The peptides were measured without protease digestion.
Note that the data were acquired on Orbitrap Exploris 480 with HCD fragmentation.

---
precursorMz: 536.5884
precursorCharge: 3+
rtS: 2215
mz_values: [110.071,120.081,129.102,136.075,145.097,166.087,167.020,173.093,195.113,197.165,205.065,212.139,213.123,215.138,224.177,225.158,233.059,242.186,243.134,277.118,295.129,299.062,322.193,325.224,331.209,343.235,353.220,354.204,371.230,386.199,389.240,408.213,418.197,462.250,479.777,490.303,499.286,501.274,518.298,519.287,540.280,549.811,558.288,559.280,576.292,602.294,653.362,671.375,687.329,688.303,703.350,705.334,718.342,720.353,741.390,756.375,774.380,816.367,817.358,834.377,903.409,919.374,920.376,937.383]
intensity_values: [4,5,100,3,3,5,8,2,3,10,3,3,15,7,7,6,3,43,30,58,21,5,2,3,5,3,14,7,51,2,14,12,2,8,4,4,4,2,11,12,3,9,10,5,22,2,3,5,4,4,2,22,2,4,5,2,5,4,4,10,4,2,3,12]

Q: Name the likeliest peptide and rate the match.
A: ATKEGALCEENMRGV [secure]

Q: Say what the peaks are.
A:
- 705.33: y6
- 576.29: y5
- 937.38: y8
- 558.29: b6
- 834.38: y7
- 462.25: y4
- 331.21: y3
- 671.38: b7
- 774.38: b8
- 688.30: y6-17
- 687.33: y6-18
- 816.37: y7-18
- 817.36: y7-17
- 540.28: b6-18
- 653.36: b7-18
- 145.10: a2
- 718.34: y13(2+)
- 173.09: b2
- 919.37: y8-18
- 756.38: b8-18

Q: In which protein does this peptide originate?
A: Elongation factor 2 (EEF2, P13639, Homo sapiens), residues 686 to 700.

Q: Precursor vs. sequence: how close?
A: Computed m/z 536.5887, giving -0.6 ppm error.

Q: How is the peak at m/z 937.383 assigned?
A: m/z: 937.383 | Ion: y8 | Description: the last 8 residues (CEENMRGV), charge 1+

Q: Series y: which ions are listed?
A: y3, y4, y5, y6, y7, y8 and y13.